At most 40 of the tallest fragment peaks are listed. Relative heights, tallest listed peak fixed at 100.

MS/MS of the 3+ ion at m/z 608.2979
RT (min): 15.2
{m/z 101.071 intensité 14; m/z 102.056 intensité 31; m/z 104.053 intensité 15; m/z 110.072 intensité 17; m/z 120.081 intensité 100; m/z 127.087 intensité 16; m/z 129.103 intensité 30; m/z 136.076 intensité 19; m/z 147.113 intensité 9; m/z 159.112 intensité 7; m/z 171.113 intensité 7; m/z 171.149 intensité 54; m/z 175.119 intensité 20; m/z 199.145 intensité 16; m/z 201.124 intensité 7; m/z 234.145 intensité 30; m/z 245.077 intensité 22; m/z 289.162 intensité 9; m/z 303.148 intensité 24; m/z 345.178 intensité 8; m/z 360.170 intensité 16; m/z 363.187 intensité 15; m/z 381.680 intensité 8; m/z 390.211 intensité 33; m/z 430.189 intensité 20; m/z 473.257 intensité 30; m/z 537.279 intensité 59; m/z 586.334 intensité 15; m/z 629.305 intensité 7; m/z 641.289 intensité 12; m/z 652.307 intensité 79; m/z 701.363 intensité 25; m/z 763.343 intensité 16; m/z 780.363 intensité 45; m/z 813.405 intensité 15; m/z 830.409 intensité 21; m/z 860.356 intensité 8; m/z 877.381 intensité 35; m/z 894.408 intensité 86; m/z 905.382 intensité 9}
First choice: (+43.01)-MKGLIDEVNQDFTNR
Probability: 0.99
Competing matches: none in contention
Modified residues: carbamylation on the N-terminus
Molecular formula: C76H123N23O27S
Precursor error: +2.1 ppm
Backbone bonds with an ion: 13 of 14
Residues the ladder does not order: M1-K2
Peak labels:
101.071: immonium Q
102.056: immonium E
104.053: immonium M
120.081: immonium F
171.113: int(GL)
175.119: y1
245.077: int(DE)
289.162: y2
303.148: b2
360.170: b3
381.680: y6-H2O 2+
390.211: y3
473.257: b4
537.279: y4
586.334: b5
652.307: y5
701.363: b6
763.343: y6-NH3
780.363: y6
830.409: b7
877.381: y7-NH3
894.408: y7

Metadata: This sample is of Homo sapiens origin. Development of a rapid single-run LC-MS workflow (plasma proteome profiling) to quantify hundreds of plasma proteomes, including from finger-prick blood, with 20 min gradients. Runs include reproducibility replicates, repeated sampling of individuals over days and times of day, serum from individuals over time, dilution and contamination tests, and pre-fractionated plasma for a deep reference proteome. Protease used: trypsin. Fragmentation type: HCD.